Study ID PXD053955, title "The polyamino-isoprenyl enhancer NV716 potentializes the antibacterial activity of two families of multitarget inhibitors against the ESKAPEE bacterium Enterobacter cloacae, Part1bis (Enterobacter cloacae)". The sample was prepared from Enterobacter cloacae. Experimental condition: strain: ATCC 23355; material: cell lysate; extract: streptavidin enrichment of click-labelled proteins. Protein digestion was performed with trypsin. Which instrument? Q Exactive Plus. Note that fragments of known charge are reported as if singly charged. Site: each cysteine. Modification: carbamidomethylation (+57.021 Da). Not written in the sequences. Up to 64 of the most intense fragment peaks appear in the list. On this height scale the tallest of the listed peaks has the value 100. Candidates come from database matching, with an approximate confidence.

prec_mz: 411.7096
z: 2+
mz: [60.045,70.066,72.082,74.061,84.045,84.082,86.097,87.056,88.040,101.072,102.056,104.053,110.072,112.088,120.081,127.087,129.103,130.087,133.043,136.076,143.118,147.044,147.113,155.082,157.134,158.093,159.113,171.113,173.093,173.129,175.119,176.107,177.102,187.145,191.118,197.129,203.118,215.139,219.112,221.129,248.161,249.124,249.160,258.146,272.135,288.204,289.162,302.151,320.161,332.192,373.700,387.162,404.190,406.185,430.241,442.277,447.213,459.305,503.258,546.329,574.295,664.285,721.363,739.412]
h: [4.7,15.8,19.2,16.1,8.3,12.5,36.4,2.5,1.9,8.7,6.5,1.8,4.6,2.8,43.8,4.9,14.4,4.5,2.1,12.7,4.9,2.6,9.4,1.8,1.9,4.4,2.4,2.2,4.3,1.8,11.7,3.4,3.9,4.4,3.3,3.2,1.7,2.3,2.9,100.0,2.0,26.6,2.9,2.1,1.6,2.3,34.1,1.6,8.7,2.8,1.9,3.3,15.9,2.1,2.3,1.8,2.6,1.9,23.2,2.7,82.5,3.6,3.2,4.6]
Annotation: 72.082 (imm V), 74.061 (a1), 88.040 (imm D), 112.088 (imm R-NH3), 120.081 (imm F), 143.118 (int AV-CO), 158.093 (y1-NH3), 171.113 (int AV), 175.119 (y1), 191.118 (int FA-CO), 219.112 (int FA), 221.129 (a2), 249.124 (b2), 272.135 (y3-NH3), 289.162 (y3), 302.151 (b3-H2O), 320.161 (b3), 387.162 (y4-NH3), 404.190 (y4), 503.258 (y5), 574.295 (y6), 721.363 (y7)
ID: TFAVDGGR [almost certain, 99%]
Mods: none
Chemical formula: C35H55N11O12
Mass error: +1.8 ppm
Backbone bonds with an ion: 6 of 7
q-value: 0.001